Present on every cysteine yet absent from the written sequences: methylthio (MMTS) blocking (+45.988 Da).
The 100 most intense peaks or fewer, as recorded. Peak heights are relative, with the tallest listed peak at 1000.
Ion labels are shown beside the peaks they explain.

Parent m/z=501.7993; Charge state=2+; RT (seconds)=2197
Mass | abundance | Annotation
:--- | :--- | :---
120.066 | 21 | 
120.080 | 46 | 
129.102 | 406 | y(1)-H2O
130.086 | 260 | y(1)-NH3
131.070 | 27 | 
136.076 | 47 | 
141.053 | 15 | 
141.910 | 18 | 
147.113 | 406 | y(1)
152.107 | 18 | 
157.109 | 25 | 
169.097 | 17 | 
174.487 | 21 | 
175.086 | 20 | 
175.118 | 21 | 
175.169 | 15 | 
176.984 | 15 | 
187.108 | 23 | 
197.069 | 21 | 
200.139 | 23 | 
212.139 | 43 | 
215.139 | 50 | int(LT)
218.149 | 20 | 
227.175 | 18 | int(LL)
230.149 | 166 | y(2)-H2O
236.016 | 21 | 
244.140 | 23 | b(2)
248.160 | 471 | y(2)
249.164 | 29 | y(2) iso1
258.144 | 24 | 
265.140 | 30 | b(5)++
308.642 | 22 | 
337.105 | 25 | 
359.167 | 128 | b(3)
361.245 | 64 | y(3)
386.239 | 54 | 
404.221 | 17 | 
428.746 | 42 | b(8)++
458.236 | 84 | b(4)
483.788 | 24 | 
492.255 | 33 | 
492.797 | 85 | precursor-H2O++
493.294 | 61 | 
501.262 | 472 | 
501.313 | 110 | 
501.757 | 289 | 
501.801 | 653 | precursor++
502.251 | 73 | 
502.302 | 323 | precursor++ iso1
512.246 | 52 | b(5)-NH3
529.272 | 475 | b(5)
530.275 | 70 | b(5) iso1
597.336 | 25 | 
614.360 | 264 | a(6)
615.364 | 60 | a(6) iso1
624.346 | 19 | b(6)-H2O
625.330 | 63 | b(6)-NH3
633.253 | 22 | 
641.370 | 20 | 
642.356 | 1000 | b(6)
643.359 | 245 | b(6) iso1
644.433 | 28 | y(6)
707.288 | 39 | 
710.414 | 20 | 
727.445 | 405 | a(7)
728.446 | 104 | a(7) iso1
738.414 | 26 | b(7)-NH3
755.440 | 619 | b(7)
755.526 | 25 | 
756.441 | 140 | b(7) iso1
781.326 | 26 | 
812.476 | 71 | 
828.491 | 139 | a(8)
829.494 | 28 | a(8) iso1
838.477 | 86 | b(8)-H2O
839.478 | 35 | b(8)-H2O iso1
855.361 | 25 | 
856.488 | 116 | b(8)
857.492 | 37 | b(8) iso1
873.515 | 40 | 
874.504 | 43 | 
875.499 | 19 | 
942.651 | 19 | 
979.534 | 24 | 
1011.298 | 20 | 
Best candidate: RSDVALLTK
Certainty: firm, 99%
Calculated mass: 1001.5869 Da | Share of listed intensity explained: 77% | Bond coverage: 7 of 8 | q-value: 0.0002 | Cleavage: one end was not made by the enzyme | Order taken from the database: R1-S2

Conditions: Species sampled: Marchantia polymorpha. Protein cleavage by trypsin. Peptides were fragmented with HCD and the spectra were recorded on Orbitrap Exploris 480.